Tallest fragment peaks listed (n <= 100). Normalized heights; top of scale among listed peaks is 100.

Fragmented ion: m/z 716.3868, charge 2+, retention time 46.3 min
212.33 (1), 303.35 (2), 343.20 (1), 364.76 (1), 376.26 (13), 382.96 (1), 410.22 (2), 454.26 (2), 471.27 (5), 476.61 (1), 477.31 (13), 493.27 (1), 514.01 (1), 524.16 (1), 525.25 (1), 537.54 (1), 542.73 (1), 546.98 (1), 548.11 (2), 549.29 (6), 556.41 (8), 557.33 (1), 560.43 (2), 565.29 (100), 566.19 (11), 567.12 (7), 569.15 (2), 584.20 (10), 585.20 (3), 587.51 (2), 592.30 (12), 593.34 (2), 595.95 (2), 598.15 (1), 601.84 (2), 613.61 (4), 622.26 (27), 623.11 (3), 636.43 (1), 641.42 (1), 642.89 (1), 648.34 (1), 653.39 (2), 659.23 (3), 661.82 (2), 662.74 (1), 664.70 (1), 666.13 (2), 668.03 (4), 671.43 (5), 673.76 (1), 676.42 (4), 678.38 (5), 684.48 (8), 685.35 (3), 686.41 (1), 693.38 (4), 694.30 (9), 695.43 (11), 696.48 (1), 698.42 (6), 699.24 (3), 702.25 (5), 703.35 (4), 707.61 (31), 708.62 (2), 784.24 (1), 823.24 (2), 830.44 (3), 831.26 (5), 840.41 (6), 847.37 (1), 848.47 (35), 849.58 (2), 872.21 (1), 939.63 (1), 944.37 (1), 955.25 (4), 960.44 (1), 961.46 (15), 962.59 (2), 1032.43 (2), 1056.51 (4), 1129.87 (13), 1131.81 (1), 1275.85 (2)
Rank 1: TSNPALQQDTK[+229.1629]
Confidence: 99%
Mods: a TMT 6/10/11-plex tag on K11
Molecular formula: C57[13C]4H103N16[15N]O22
Error: +1.6 ppm
Explained intensity: 63%
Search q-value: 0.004
Protein match: Eukaryotic translation initiation factor 2 subunit beta (PAPYR_1563, A0ABQ8URW9)
Protein positions: 84-94
Species: Paratrimastix pyriformis
Precursor neutral mass: 1430.759 Da
Fragment matches: 565.29 [y8^2], 848.47 [y5], 707.61 [p-H2O^2], 622.26 [y9^2], 961.46 [y6], 376.26 [y1], 477.31 [y2], 592.30 [y3], 695.43 [b7-NH3], 584.20 [b6], 694.30 [b7-H2O], 840.41 [b8], 471.27 [b5], 1056.51 [b10], 585.20 [b6+i], 830.44 [y5-H2O], 849.58 [y5+i], 962.59 [y6+i], 1032.43 [y7], 593.34 [y3+i], 696.48 [b7-NH3+i]

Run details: Organism of origin: Paratrimastix pyriformis. Conditions of this sample: material: cells; tmt channels: differential centrifugation subcellular fractions (LOPIT). Cleaved with trypsin. Note that the data were acquired on Orbitrap Fusion with CID fragmentation. Fragment masses are of low resolution, good to about 0.5 m/z.